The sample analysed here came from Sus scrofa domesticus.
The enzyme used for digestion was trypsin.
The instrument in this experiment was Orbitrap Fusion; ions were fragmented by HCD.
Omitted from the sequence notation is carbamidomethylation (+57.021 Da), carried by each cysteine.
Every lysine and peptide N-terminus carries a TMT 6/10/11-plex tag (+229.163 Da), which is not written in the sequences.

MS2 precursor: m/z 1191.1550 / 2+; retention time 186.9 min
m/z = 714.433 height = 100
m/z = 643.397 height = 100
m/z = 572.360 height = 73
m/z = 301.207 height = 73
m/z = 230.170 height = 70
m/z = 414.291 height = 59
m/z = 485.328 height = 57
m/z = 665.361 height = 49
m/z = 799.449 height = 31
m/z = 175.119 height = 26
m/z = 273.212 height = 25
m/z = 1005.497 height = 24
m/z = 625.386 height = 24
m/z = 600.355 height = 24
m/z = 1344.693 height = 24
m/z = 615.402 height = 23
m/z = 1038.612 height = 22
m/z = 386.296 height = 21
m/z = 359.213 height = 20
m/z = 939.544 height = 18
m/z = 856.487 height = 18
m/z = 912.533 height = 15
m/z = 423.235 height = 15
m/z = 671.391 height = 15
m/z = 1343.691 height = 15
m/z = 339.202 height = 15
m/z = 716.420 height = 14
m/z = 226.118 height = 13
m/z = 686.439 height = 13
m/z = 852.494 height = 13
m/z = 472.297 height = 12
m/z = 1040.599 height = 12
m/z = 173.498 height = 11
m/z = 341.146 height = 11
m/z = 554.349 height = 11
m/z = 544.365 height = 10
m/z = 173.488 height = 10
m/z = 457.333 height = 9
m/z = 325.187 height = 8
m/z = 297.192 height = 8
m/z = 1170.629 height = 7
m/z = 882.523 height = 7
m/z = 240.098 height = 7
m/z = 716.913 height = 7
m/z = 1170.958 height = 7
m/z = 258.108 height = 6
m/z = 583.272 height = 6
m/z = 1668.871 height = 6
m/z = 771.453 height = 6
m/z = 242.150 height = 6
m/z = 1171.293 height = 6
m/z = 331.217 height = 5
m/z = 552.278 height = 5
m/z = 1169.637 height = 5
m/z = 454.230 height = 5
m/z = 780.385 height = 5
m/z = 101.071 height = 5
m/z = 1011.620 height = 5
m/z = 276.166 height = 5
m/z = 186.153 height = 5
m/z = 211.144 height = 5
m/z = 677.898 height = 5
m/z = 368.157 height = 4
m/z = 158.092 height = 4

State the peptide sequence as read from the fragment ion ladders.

The precursor ion at m/z 1191.1550 carries charge 2+, so its neutral mass is 2380.295 Da.

y series, read from the C-terminus, starting from water plus a proton (19.018):
y1 175.119: +156.101 = R
y2 276.166: +101.047 = T
y3 423.235: +147.069 = F
y4 552.278: +129.043 = E
y5 665.361: +113.083 = L/I
y6 780.385: +115.024 = D
y8 1005.497: +225.112 = possibly P + Q (order not shown)
y(n) 1343.691: +338.194 = a gap, left open
The whole peptide (MH+) lies 1037.61 above the last y ion, matching a gap, left open

b series read N-terminus first; origin at a proton (1.007):
b1 301.207: +300.200 = A with the terminal +229.16
b2 414.291: +113.084 = L/I
b3 485.328: +71.037 = A
b4 572.360: +87.032 = S
b5 643.397: +71.037 = A
b6 714.433: +71.036 = A
b8 882.523: +168.090 = possibly A + P (order not shown)
b9 939.544: +57.021 = G
b10 1038.612: +99.068 = V

These singly charged ions give only part of the sequence: ALASAA[168.090 Da]GV[338.194 Da][225.112 Da]DLEFTR. Any L could be I.

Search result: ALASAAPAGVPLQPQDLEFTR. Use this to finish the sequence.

168.090: PA, 168.090 by calculation
338.194: PLQ, 338.195 by calculation
225.112: PQ, 225.111 by calculation
Calculated mass 2380.295 Da; observed 2380.295 Da.

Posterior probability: 0.99
Assignments: b6 = 714.433, b5 = 643.397, b4 = 572.360, b1 = 301.207, whole tag = 230.170, b2 = 414.291, b3 = 485.328, y5 = 665.361, y1 = 175.119, a1 = 273.212, y8 = 1005.497, b5-H2O = 625.386, y11 M+1 = 1344.693, a5 = 615.402, b10 = 1038.612, a2 = 386.296, b9 = 939.544, y3 = 423.235, y11 = 1343.691, int. PLQ = 339.202, int. QP = 226.118, a6 = 686.439, int. PQD = 341.146, b4-H2O = 554.349, a4 = 544.365, a3 = 457.333, int. PAGV = 325.187, b8 = 882.523, int. PQDLE = 583.272, int. LQ = 242.150, y4 = 552.278, int. PQDL = 454.230, y6 = 780.385, imm(Q) = 101.071, y2 = 276.166, int. PL = 211.144, y1-NH3 = 158.092
Probably mixed in: ELQAQLQEQQVQVEM[Oxidation]DMSKPDLTAALR/3 at m/z 1191.96, with b2 = 472.297, b3 = 600.355, b4 = 671.391, b5 = 799.449, y8 = 856.487, b6 = 912.533, b7 = 1040.599, b8 = 1169.637